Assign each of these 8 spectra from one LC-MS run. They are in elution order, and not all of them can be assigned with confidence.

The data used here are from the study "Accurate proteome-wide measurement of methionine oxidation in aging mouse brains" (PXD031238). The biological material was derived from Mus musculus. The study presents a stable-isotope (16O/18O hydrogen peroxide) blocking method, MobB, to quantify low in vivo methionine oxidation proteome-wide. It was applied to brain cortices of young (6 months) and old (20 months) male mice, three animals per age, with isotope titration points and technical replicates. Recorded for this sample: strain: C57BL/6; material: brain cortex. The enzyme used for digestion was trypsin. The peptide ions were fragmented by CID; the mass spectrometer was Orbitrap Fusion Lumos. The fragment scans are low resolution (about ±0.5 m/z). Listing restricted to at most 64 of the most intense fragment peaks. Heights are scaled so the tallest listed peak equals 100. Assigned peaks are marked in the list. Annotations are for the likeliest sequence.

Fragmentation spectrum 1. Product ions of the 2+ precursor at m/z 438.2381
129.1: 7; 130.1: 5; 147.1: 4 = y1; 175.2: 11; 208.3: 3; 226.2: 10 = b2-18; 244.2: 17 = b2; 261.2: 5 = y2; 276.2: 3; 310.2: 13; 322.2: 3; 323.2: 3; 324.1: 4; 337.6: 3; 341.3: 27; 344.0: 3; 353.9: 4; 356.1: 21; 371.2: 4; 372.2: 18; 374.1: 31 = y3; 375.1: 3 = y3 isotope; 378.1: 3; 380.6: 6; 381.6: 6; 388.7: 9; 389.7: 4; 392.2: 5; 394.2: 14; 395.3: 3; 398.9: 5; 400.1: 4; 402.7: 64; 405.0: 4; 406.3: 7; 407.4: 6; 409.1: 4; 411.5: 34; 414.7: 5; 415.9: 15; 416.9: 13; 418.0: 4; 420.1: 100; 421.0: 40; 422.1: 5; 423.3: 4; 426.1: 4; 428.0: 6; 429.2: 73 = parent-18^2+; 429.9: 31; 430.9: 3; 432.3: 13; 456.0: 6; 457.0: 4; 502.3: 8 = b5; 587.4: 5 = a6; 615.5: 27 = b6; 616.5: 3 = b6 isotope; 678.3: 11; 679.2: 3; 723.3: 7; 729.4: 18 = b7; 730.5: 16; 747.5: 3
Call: RSGNSLNK, 0.95

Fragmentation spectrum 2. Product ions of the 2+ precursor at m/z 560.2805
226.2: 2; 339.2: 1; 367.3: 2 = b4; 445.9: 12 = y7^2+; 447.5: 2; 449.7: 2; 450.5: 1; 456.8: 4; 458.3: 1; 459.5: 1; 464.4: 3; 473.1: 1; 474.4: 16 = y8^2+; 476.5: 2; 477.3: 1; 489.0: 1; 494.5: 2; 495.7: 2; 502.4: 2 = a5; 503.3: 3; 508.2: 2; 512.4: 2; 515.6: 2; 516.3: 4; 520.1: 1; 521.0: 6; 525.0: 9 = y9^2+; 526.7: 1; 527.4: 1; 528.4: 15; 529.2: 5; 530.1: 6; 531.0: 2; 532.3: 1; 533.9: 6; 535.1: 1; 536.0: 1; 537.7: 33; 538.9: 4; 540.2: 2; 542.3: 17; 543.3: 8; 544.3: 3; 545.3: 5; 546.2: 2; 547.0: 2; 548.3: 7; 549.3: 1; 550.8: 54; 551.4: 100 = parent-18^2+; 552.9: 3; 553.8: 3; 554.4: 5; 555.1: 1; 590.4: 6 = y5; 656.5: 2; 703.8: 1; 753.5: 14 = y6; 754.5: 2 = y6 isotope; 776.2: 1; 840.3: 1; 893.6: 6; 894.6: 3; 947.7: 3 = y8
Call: ATGHYNTISR, 0.99

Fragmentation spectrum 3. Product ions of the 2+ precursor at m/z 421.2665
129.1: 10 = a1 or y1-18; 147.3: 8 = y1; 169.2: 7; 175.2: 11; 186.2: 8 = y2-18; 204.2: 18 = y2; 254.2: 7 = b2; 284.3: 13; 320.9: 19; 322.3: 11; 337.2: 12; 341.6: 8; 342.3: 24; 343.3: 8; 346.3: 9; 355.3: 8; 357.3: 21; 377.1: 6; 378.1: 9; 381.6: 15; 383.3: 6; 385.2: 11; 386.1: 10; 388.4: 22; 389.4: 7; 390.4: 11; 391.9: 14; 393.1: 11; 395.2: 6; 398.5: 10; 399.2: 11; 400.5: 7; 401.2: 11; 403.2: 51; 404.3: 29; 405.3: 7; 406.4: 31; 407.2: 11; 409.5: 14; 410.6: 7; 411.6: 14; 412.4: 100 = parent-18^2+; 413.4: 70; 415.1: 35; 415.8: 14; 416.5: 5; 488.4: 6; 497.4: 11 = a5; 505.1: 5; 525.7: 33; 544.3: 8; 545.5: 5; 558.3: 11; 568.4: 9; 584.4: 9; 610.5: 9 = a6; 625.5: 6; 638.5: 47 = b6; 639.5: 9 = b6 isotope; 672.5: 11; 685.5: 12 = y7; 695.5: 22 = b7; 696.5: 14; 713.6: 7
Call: RPASLIGK, 0.95

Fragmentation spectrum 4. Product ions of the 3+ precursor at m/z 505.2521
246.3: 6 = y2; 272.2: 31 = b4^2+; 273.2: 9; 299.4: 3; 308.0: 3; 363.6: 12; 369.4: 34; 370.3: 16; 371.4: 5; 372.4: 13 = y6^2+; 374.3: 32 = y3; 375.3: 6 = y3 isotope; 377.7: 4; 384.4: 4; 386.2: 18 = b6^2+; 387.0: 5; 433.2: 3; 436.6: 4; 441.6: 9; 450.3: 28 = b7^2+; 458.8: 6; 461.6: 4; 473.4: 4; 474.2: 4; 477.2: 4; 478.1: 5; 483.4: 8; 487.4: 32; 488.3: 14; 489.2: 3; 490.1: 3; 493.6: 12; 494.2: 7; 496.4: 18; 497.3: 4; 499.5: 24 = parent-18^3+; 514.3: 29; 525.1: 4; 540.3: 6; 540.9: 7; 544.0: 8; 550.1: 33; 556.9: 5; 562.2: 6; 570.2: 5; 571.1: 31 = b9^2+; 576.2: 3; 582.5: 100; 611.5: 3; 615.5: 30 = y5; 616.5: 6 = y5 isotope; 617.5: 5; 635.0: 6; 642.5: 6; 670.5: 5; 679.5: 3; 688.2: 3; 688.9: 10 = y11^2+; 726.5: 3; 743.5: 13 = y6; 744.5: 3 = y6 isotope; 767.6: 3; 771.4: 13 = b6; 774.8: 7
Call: HEEFLDQLQQAR, 0.80

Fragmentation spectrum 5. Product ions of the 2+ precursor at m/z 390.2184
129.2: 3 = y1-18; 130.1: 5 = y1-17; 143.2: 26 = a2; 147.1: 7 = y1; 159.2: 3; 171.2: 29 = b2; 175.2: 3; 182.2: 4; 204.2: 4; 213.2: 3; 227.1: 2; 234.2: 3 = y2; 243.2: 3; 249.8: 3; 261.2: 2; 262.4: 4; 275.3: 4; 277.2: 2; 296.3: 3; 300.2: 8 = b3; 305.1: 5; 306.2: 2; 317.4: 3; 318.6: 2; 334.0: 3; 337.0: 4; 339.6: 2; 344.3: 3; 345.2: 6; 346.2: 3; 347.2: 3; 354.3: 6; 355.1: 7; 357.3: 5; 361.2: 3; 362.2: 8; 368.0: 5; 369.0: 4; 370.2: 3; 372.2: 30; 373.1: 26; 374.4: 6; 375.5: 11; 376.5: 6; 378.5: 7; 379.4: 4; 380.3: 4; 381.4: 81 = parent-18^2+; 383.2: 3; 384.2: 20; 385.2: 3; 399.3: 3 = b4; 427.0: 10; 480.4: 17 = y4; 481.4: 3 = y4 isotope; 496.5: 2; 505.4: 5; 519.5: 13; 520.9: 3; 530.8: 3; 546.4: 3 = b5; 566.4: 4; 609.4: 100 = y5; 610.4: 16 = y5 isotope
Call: GIEVFSK, 0.90

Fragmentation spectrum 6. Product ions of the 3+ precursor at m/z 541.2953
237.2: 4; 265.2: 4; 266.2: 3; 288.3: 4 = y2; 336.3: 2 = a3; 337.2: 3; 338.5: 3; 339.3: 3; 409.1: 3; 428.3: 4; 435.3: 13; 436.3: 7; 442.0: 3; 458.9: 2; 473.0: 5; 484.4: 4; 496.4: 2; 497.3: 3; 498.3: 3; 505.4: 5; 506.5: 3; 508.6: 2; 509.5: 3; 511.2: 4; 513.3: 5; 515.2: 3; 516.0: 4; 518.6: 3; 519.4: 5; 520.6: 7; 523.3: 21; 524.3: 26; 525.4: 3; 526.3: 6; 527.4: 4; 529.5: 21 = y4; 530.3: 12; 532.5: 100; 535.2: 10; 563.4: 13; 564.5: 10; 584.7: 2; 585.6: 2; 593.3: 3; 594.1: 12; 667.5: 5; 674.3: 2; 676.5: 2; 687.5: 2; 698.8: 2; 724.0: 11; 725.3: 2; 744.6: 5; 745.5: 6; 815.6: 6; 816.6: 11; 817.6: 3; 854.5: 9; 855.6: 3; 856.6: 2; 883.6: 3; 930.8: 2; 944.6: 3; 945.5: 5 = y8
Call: EHPEALSCLLLQLR, 0.80

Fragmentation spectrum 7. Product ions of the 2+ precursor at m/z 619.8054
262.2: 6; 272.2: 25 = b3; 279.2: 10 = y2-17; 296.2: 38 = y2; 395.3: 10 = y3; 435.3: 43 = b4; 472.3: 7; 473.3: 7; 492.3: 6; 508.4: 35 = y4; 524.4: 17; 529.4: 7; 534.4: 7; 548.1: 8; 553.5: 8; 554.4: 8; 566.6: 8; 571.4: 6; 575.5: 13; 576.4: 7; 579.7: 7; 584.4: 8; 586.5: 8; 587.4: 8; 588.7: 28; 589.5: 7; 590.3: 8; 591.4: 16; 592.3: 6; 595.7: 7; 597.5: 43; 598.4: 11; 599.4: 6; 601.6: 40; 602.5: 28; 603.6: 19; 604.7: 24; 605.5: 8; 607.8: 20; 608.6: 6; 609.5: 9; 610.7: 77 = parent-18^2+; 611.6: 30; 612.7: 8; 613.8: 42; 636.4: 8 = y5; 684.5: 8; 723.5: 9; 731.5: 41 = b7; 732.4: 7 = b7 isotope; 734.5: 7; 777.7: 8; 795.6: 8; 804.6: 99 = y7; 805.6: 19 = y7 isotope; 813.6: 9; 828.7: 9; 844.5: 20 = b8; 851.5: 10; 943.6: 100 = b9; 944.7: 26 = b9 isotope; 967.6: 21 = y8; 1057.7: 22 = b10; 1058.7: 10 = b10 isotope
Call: DGVYPAQLVNY, 0.99

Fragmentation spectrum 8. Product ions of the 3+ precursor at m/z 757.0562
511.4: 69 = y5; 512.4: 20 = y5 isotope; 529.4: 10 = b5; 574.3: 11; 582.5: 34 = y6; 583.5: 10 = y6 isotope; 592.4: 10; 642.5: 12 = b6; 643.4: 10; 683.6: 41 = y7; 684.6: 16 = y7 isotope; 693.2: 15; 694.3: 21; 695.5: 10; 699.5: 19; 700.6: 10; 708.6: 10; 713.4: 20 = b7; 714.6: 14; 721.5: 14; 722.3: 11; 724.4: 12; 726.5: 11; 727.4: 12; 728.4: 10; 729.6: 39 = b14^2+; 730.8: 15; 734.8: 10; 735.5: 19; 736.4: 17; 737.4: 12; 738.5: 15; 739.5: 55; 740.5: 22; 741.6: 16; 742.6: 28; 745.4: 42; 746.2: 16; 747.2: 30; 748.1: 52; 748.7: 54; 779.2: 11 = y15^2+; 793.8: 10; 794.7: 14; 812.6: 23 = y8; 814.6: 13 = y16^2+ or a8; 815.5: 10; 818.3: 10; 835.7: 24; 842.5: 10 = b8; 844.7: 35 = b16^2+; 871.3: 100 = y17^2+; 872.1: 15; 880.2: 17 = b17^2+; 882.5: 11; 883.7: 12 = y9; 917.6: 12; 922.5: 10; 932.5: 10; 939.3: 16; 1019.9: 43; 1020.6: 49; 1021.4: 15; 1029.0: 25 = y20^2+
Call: NVTLTLAEEASQEAETAPLGPK, 0.90